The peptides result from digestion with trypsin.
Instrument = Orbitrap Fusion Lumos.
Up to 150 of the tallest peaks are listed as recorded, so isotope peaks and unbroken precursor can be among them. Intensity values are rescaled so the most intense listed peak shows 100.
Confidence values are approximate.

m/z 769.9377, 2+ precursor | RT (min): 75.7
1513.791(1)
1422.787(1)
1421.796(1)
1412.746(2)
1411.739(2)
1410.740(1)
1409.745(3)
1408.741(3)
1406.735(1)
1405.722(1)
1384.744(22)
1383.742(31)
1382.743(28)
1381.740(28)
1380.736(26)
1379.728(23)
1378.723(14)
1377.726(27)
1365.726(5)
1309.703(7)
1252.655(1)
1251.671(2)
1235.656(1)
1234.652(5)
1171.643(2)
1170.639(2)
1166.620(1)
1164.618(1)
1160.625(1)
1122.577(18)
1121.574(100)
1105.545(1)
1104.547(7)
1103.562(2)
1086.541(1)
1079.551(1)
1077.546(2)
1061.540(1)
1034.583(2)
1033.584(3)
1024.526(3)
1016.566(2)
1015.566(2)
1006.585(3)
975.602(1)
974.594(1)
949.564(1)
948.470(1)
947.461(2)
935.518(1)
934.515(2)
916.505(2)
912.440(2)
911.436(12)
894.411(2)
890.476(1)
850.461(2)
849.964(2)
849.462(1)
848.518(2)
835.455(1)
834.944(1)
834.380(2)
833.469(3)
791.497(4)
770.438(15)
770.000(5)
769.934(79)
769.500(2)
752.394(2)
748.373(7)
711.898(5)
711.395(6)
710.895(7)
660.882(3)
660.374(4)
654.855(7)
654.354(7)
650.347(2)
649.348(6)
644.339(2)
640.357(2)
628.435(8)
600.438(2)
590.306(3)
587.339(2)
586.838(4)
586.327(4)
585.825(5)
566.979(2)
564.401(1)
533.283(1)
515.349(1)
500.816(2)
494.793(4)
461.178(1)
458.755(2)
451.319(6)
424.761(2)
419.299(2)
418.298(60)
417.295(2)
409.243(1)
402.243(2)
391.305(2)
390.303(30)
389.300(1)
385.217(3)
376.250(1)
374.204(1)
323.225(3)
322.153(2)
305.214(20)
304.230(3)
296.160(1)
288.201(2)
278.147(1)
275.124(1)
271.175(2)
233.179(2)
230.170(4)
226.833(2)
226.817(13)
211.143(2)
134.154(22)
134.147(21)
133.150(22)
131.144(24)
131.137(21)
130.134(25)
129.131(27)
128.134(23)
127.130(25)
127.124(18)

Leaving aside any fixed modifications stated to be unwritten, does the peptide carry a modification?
Yes. To report: a TMTpro tag on the N-terminus.

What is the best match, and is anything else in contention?
(+304.21)-LPIYGTGMNIR
Certainty: 99%

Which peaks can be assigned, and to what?
127.12 (reporter ion), 127.13 (reporter ion), 128.13 (reporter ion), 129.13 (reporter ion), 130.13 (reporter ion), 131.14 (reporter ion), 131.14 (reporter ion), 133.15 (reporter ion), 134.15 (reporter ion), 134.15 (reporter ion), 211.14 (int(PI)), 271.18 (y2-NH3), 288.20 (y2), 305.21 (whole tag), 374.20 (int(PIY)), 385.22 (y3-NH3), 390.30 (a1), 391.31 (a1 M+1), 402.24 (y3), 418.30 (b1), 419.30 (b1 M+1), 515.35 (b2), 533.28 (y4), 590.31 (y5), 600.44 (a3), 628.44 (b3), 748.37 (y7), 769.93 (prec(2+)), 770.44 (prec(2+) M+1), 791.50 (b4), 848.52 (b5), 894.41 (y8-NH3), 911.44 (y8), 912.44 (y8 M+1), 949.56 (b6), 1006.59 (b7), 1024.53 (y9), 1103.56 (y10-H2O), 1104.55 (y10-NH3), 1105.55 (y10-NH3 M+1), 1121.57 (y10), 1122.58 (y10 M+1), 1234.65 (b9-NH3), 1235.66 (b9-NH3 M+1), 1251.67 (b9)

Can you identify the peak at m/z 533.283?
m/z 533.283 corresponds to y4, i.e. the last 4 residues (MNIR), charge 1+.

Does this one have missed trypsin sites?
Missed cleavages: none.